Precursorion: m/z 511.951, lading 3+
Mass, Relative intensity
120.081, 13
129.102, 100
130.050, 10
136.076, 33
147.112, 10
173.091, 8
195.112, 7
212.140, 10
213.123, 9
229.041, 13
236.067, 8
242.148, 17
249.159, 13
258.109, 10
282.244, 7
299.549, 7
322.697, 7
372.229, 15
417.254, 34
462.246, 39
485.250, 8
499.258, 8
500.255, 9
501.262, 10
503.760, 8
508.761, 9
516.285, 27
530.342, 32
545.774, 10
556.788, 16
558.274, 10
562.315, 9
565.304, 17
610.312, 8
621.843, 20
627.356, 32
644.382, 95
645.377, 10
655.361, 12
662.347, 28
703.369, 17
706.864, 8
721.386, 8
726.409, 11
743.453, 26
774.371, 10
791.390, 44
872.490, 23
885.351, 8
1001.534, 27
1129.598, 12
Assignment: KYLQEEVNINRK
P(correct): 0.99
Monoisotopic mass: 1532.8311 Da | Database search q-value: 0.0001 | Protein: Septin-9 (SEPTIN9, Q9UHD8) | Location: 389-400 | Precursor neutral mass: 1532.831 Da
Ions assigned: 129.102 (y1-H2O+); 136.076 (imm Y); 147.112 (y1+); 242.148 (internal-LQ); 258.109 (internal-QE); 322.697 (y5++); 372.229 (y6++); 417.254 (y3+); 516.285 (b4-NH3+); 530.342 (y4+); 556.788 (y9-NH3++); 565.304 (y9++); 621.843 (y10++); 627.356 (y5-NH3+); 644.382 (y5+); 662.347 (b5+); 703.369 (y11++); 743.453 (y6+); 774.371 (b6-NH3+); 791.390 (b6+); 872.490 (y7+); 1001.534 (y8+); 1129.598 (y9+)

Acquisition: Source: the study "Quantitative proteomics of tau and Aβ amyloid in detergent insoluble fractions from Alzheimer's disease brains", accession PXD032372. Species: Homo sapiens. Sarkosyl-insoluble pellets from frontal cortex of Alzheimer's disease brains were analysed by quantitative proteomics to measure amyloid-beta and tau peptides and their modifications. All runs are from AD brains; there is no control group. The sample: material: frontal cortex; clinical group: Alzheimer's disease. Digestion was done with Lys-N. MS2 spectra: HCD, acquired on Orbitrap Eclipse.